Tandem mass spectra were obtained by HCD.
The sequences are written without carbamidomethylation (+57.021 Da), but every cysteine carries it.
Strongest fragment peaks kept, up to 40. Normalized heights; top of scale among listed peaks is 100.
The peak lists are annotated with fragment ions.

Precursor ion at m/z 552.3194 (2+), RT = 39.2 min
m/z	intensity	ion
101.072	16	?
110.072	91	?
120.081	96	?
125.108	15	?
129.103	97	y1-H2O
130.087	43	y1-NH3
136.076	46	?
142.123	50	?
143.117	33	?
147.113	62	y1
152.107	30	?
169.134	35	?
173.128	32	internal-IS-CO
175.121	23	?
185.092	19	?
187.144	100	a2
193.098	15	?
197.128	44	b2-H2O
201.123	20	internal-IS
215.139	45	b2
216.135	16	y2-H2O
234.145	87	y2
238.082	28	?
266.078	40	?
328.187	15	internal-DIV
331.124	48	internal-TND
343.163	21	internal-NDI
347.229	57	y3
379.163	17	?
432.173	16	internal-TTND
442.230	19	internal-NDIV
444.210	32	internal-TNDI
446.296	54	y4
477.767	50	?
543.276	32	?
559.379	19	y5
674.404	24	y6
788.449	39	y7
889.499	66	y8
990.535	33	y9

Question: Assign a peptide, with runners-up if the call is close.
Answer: LTTNDIVISK, probability 99%

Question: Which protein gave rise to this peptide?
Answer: Protein Red (IK, Q13123), residues 272 to 281.

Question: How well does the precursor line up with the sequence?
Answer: Theoretical m/z = 552.3190, thus error = +0.8 ppm.